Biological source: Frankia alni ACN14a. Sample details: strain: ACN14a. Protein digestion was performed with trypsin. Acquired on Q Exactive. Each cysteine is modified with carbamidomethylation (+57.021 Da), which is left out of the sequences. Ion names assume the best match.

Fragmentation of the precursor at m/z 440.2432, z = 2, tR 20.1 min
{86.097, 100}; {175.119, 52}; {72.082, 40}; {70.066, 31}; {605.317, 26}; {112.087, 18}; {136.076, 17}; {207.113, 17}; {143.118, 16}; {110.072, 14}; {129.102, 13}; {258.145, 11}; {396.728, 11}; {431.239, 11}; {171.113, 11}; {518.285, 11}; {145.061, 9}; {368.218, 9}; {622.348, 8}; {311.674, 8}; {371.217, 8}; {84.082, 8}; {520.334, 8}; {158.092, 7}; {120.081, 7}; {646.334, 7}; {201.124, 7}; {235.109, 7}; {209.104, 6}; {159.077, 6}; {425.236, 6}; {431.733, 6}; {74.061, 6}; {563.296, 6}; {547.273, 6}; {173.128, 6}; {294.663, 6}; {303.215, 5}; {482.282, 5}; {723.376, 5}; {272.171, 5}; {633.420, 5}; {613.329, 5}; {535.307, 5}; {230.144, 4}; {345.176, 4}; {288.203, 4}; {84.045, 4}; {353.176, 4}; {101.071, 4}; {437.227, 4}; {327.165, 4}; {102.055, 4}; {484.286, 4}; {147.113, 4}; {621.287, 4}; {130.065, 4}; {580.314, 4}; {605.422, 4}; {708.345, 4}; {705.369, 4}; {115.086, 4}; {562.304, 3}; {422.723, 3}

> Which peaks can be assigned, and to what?
86.10 -> imm(L/I); 175.12 -> y1; 605.32 -> y5-NH3; 112.09 -> imm(R-NH3); 207.11 -> internal SF-CO; 143.12 -> internal GL-CO; 258.15 -> b3; 396.73 -> y7 2+; 431.24 -> prec-H2O 2+; 171.11 -> internal GL; 518.29 -> y4-NH3; 145.06 -> b2; 368.22 -> y6 2+; 622.35 -> y5; 311.67 -> y5 2+; 371.22 -> y3-NH3; 158.09 -> y1-NH3; 120.08 -> imm(F); 201.12 -> internal LS; 235.11 -> internal SF; 431.73 -> prec-NH3 2+; 173.13 -> internal LS-CO; 535.31 -> y4; 345.18 -> b4; 327.17 -> b4-H2O; 705.37 -> b7

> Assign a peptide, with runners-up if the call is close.
SGLSFGRR
Certainty: very high, 98%
Next best: none in contention

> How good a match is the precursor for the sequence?
Error in ppm: -0.5 (calculated m/z 440.2434).

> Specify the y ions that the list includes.
y1, y4, y5, y6 and y7.

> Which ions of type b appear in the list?
b2, b3, b4 and b7.